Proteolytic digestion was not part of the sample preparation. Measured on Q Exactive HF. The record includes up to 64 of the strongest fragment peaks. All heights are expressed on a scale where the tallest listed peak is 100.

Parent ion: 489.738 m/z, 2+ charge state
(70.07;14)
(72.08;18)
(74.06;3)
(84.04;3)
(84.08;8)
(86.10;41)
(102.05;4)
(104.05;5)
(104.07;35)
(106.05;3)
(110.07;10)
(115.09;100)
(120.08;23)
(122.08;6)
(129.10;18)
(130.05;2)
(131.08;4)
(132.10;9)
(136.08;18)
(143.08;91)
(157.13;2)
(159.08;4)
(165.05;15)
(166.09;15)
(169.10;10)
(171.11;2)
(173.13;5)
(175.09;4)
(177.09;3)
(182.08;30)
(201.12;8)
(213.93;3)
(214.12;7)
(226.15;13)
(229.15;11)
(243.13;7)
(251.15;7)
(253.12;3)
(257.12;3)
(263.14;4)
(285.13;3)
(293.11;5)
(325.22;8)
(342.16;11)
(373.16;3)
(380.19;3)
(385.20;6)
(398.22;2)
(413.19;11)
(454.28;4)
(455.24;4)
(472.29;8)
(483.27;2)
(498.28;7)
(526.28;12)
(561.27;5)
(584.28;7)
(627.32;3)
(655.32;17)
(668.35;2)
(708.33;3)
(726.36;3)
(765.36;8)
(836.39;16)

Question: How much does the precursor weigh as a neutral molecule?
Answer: 977.461 Da, which is the difference m/z − 1.00728 multiplied by 2.

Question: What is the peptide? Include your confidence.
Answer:
1. AAAGFHLEY 99%

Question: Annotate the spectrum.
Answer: a2+ at 115.09; b2+ at 143.08; imm. L/I at 86.10; y1+ at 182.08; imm. F at 120.08; imm. Y at 136.08; y7+ at 836.39; AGFH internal at 413.19; GFH internal at 342.16; imm. H at 110.07; y6+ at 765.36; LE internal at 243.13; b3+ at 214.12; HL internal at 251.15; y2-H2O+ at 293.11; y4+ at 561.27; GFHL internal at 455.24; imm. E at 102.05; FH internal at 285.13; imm. E-H2O at 84.04; HLE internal at 380.19; y5+ at 708.33; FHL internal at 398.22; b7+ at 668.35

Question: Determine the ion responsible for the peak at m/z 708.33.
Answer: Identity of m/z 708.33: y5+ - the last 5 residues (FHLEY), charge 1+.

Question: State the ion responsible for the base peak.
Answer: That's a2+ at m/z 115.09, in other words the first 2 residues (AA), charge 1+, minus CO.

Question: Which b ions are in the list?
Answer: b2, b3 and b7.

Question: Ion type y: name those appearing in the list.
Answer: y1, y4, y5, y6 and y7.